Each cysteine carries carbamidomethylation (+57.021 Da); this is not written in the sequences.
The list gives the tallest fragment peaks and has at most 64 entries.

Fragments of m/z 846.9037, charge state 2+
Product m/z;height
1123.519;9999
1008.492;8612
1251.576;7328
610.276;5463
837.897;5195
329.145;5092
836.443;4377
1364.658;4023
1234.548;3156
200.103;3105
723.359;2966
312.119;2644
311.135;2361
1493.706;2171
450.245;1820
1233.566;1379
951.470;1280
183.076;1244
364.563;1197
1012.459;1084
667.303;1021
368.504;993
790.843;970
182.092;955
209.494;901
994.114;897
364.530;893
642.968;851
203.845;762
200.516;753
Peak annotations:
y3 450.245
y4 610.276
y5 723.359
y6 836.443
y7 951.470
y8 1008.492
y9 1123.519
y10 1251.576
y11 1364.658
y12 1493.706
b2 200.103
b3 329.145
y10-H2O 1233.566
y10-NH3 1234.548
b2-H2O 182.092
b2-NH3 183.076
b3-H2O 311.135
b3-NH3 312.119
b6-H2O 667.303
precursor-H2O^2+ 837.897
Assignment: QAELQDGDIICFQR
Match probability: 99%
Mods: only the fixed ones
Monoisotopic mass: 1691.7937 Da
Cleavages seen: 10 of 13
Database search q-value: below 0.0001
From protein: ubiquitinyl hydrolase 1 (CTHT_0061210, G0SF90)
Residues: 829-842
Taxon: Chaetomium thermophilum
Order not shown by the fragments: Q1-A2, F12-R14

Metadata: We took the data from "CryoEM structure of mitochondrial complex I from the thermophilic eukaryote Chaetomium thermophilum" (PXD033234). This sample is of Thermochaetoides thermophila origin. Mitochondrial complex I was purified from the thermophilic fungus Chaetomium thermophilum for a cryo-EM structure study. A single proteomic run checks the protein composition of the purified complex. Purified complex I reduced with TCEP, alkylated with IAA, digested on S-Trap, C18 desalted; nanoLC on 50 cm C18 column, 45 min gradient, Orbitrap Fusion Lumos data-dependent HCD. Sample conditions: material: purified mitochondrial complex I. The enzyme used for digestion was trypsin. Mass spectrometer Orbitrap Fusion Lumos, fragmentation HCD.